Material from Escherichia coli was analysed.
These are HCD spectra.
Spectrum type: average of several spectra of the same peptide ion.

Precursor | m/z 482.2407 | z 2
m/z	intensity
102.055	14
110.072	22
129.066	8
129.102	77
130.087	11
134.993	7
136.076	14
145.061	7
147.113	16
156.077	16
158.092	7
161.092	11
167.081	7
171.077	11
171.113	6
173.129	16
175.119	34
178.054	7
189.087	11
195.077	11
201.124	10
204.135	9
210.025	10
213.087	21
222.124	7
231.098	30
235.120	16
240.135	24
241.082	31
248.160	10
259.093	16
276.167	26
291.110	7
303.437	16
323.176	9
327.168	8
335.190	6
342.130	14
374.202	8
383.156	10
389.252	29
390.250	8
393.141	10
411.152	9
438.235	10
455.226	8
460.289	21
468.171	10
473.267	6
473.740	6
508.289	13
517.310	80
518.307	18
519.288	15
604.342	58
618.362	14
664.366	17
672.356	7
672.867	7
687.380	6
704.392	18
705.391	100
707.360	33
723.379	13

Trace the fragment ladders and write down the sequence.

A neutral mass of 962.467 Da follows from the precursor at m/z 482.2407 with charge 2+.

In the y series, reading runs from the C-terminus and begins at water plus a proton (19.018):
y1 175.119: +156.101 = R
y2 276.167: +101.048 = T
y3 389.252: +113.085 = L/I
y4 460.289: +71.037 = A
y5 517.310: +57.021 = G
y6 604.342: +87.032 = S
y7 705.391: +101.049 = T
Going from the last y ion to the whole peptide (MH+): 258.08 = perhaps E + E

Sequence with mass gaps: <258.08>TSGALTR. Read L as L or I.

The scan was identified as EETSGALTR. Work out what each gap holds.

EE accounts for the 258.08 gap (calc. 258.085).
Calculated mass 962.467 Da; observed 962.467 Da.

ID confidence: firm
Interpreted peaks: 705.391: y(7), 517.310: y(5), 604.342: y(6), 175.119: y(1), 241.082: b(2)-H2O, 231.098: a(2), 389.252: y(3), 276.167: y(2), 460.289: y(4), 518.307: y(5) isotope, 259.093: b(2), 342.130: b(3)-H2O, 102.055: a(1), 161.092: int TS-CO, 189.087: int TS, 171.077: int TS-H2O, 390.250: y(3) isotope, 129.066: int GA, 145.061: int SG, 158.092: y(1)-NH3, 687.380: y(7)-H2O